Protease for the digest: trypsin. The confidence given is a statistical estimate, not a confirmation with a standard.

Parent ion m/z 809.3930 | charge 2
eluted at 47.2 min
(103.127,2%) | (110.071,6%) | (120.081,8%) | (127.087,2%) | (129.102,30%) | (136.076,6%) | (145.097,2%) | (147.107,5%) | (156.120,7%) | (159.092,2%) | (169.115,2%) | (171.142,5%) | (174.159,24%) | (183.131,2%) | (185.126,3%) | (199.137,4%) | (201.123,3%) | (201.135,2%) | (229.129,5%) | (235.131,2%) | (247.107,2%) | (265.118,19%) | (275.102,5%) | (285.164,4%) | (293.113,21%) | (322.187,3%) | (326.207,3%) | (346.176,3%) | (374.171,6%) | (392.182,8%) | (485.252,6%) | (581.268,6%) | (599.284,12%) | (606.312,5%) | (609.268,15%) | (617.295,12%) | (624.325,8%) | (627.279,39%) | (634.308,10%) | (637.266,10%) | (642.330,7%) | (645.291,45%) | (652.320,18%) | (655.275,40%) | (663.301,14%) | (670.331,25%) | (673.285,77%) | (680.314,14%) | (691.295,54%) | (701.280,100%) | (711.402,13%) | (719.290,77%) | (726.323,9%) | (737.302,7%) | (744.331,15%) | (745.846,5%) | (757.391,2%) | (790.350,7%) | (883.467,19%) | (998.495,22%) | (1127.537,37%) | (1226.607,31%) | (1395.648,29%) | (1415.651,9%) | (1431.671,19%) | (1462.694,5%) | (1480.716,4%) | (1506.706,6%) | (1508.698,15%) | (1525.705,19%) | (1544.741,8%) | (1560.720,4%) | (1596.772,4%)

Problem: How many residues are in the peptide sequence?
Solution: Residues: 13.

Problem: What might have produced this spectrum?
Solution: EYVVEDGDIIYFR
Posterior probability: 99%

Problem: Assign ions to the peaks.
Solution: immonium F at 120.081, immonium Y at 136.076, a2 at 265.118, b2-H2O at 275.102, b2 at 293.113, y2 at 322.187, b3-H2O at 374.171, b3 at 392.182, y3 at 485.252, y7 at 883.467, y8 at 998.495, y9 at 1127.537, y10 at 1226.607

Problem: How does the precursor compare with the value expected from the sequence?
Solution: With a calculated m/z of 809.3934, the error comes to -0.5 ppm.

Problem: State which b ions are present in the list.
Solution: b2 and b3.

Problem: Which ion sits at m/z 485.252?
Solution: Assignment for m/z 485.252: y3, i.e. the last 3 residues (YFR), charge 1+.